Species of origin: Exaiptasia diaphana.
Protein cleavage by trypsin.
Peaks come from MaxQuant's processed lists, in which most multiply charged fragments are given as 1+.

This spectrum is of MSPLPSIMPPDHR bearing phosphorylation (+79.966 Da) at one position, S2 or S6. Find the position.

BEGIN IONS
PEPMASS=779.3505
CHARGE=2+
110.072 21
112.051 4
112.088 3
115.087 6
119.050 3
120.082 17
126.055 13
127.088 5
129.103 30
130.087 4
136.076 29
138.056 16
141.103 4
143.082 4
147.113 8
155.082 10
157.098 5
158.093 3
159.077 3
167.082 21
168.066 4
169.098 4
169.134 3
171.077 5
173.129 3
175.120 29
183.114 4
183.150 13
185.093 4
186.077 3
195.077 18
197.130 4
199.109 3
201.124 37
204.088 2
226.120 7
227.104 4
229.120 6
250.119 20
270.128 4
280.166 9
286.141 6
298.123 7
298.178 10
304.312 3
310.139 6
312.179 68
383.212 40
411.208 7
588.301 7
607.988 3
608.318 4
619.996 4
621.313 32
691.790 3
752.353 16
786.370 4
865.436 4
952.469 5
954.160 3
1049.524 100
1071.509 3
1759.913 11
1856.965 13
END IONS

Localized to S2: MS(+79.97)PLPSIMPPDHR. S2 accounts for y(8) at 952.469 and y(9) at 1049.524, which S6 cannot do.

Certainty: 0.99
Interpreted peaks:
- imm H, 110.072
- imm R-NH3, 112.088
- y(1)-NH3, 158.093
- y(1), 175.120
- int(LPS-H2O), 280.166
- b(3)-H3PO4, 298.123
- int(LPS), 298.178
- int(PPD), 310.139
- y(2), 312.179
- b(4)-H3PO4, 411.208
- y(5), 621.313
- y(6), 752.353
- y(7), 865.436
- y(8), 952.469
- y(9), 1049.524